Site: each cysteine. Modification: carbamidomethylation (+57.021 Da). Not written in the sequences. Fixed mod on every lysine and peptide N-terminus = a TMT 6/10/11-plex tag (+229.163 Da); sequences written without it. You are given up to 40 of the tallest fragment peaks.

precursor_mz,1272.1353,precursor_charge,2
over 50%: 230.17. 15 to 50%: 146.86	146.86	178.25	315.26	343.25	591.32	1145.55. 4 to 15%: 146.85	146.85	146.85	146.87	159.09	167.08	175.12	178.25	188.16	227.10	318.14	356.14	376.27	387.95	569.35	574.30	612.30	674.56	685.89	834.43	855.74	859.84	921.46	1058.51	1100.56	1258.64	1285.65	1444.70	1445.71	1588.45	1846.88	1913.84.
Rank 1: LPEEWSQWLSHSGWPGYVR
Estimated confidence: 99%
PTMs: only the fixed ones; Formula: C117[13C]4H168N29[15N]O31; Calculated mass: 2542.2596 Da; Error: -1.4 ppm; Cleavages seen: 10 of 18; Neutral mass: 2542.256 Da
Fragment matches: y1 at 175.12; y5 at 591.32; y7 at 834.43; y8 at 921.46; y9 at 1058.51; y10 at 1145.55; y11 at 1258.64; y12 at 1444.70; b1 at 343.25; b3 at 569.35; b8 at 1285.65; y5-NH3 at 574.30; a1 at 315.26; internal PGY at 318.14; internal PEE at 356.14; immonium W at 159.09; cleaved tag at 230.17; y12 isotope at 1445.71

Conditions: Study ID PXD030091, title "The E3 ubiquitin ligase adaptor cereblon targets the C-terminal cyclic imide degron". Organisms in this study: Homo sapiens and Bos taurus. The study maps C-terminal cyclic imide post-translational modifications in proteins and tests whether the E3 ligase adaptor cereblon recognises them as degrons. Proteomes of tissues (red blood cells, bovine lens) and human cell lines were profiled by TMT-labelled quantitative proteomics to see how cereblon regulates these modifications globally. Digest: trypsin. Fragmentation: HCD; instrument: Orbitrap Fusion Lumos.